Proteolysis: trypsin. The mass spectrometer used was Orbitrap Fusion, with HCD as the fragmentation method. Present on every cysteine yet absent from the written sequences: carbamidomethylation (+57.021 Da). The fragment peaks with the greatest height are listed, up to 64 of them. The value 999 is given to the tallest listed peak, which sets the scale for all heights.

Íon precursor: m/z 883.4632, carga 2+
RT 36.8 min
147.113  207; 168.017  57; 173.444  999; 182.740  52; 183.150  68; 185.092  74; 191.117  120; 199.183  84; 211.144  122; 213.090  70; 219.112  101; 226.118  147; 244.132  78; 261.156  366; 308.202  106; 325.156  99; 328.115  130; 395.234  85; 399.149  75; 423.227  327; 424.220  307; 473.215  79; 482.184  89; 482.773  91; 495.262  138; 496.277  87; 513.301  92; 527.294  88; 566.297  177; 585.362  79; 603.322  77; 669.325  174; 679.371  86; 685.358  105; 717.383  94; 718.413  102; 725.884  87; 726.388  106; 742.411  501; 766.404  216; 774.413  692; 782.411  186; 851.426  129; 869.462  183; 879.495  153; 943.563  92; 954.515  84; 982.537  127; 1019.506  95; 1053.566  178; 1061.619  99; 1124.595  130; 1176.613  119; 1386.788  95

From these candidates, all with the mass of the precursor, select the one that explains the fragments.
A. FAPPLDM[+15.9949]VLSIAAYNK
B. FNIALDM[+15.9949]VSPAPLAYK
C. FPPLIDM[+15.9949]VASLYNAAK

Candidate A. A count of matched b and y ions gives 11 for A, 1 for B and 4 for C.

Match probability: 0.99
Explained peaks: 147.113 [y1], 191.117 [a2], 219.112 [b2], 244.132 [y2-NH3], 261.156 [y2], 423.227 [int PPLD], 424.220 [y3], 495.262 [y4], 566.297 [y5], 669.325 [int PPLDM[+15.9949]V], 679.371 [y6], 685.358 [int PLDM[+15.9949]VL], 717.383 [y13-NH3^2], 725.884 [y13^2], 726.388 [y13^2 13C], 742.411 [y14-CH4SO^2], 766.404 [y7], 774.413 [y14^2], 879.495 [y8]